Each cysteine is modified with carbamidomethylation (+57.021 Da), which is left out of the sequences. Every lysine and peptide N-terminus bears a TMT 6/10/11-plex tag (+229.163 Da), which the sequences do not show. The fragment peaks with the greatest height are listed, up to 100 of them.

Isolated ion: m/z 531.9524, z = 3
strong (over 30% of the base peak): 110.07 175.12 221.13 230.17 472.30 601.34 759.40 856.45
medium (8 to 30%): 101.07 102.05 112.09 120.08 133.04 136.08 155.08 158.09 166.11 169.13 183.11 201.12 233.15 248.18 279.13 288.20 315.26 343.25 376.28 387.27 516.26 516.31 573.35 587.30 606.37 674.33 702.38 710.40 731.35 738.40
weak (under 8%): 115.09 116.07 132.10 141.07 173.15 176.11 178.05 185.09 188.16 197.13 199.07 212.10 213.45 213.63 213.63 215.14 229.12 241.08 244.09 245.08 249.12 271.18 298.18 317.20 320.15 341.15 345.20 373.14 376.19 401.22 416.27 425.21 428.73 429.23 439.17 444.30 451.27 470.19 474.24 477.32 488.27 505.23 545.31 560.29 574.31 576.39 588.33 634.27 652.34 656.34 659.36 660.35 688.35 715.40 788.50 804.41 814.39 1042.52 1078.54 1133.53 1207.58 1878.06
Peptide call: LEEHPGGEEVLR, probability 99%
Theoretical neutral mass: 1592.8361 Da
Precursor mass error: -0.5 ppm
Explained intensity: 57%
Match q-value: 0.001
Protein: Cytochrome b5 (CYB5A, P00167)
Location: 41-52
Organism: Homo sapiens
Observed mass: 1592.835 Da
Matched peaks: 102.05 imm(E), 110.07 imm(H), 112.09 imm(R-NH3), 155.08 int(PG), 158.09 y1-NH3, 175.12 y1, 201.12 int(EV-CO), 212.10 int(PGG), 229.12 int(EV), 230.17 tag ion, 244.09 int(GGE), 271.18 y2-NH3, 288.20 y2, 315.26 a1, 341.15 int(PGGE), 343.25 b1, 373.14 int(GGEE), 387.27 y3, 428.73 y8(2+), 444.30 a2, 470.19 int(PGGEE), 472.30 b2, 516.31 y4, 573.35 a3, 601.34 b3, 702.38 y6, 710.40 a4, 738.40 b4, 759.40 y7, 856.45 y8, 1078.54 b8, 1207.58 b9

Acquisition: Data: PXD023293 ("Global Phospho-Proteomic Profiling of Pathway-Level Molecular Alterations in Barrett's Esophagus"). Organism of origin: Homo sapiens. The digest was prepared with trypsin. The instrument in this experiment was Q Exactive HF-X. The software merged each recognised isotope cluster into one peak at charge 1.